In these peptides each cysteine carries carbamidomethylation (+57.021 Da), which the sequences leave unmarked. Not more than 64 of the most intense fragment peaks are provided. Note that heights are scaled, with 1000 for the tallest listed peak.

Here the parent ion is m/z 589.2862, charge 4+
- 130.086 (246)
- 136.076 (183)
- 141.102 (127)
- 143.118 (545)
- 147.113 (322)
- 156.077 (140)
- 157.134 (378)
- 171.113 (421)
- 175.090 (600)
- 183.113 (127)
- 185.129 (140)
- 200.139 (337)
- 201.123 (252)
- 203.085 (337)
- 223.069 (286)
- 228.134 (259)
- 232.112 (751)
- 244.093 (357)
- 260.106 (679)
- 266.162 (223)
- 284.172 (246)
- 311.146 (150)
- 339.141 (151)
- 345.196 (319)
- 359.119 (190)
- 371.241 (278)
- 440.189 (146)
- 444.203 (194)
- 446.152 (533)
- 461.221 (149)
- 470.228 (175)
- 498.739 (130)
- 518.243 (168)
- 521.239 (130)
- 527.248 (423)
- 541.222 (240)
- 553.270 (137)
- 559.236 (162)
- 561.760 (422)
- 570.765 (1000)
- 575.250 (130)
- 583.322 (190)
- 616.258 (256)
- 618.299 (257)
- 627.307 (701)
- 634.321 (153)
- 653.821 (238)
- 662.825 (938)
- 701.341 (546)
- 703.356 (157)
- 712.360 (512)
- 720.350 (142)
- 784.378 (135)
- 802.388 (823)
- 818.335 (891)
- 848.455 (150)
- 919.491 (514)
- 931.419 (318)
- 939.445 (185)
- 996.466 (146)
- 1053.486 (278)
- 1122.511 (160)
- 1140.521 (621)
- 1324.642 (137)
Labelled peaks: 130.09: y1-17 | 143.12: int GL-28 | 147.11: y1 | 157.13: int AL-28 | 171.11: int GL | 175.09: a2 | 183.11: int LS-18 | 185.13: int AL | 201.12: int LS | 203.09: b2 | 232.11: a3 | 244.09: int DQ | 260.11: b3 | 266.16: y2-18 | 284.17: y2 | 339.14: int SGGH | 359.12: int DQD | 444.20: y3 | 446.15: int SDQD | 461.22: y8-18^2+ | 470.23: y8^2+ | 498.74: y9^2+ | 518.24: y10-18^2+ | 527.25: y10^2+ | 561.76: y11-18^2+ | 570.77: y11^2+ | 575.25: b6 | 618.30: y12-18^2+ | 627.31: y12^2+ | 653.82: y13-18^2+ | 662.83: y13^2+ | 701.34: y6 | 703.36: y14-18^2+ | 712.36: y14^2+ | 784.38: y7-18 | 802.39: y7 | 818.34: b8 | 931.42: b9 | 939.45: y8 | 996.47: y9 | 1053.49: y10 | 1122.51: y11-18 | 1140.52: y11 | 1324.64: y13
Best hit: AMGLSDQDIVALSGGHTLGSCHK
Match probability: 99%
Competing matches: none close
PTMs: only the fixed ones
Formula: C97H160N30O34S2
Calculated mass: 2353.1155 Da
Matched intensity: 79%
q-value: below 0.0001
Taxon: Cajanus cajan
Observed mass: 2353.116 Da
Another precursor seems to contribute: CVATLLNEMK (2+), giving 521.24: y4 | 634.32: y5 | 848.46: y7 | 919.49: y8

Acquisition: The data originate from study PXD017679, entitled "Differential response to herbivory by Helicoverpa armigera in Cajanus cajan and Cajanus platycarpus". Source organism: Cajanus cajan. Experimental condition: material: leaf. Proteins were cut into peptides with trypsin. Recorded on Q Exactive HF.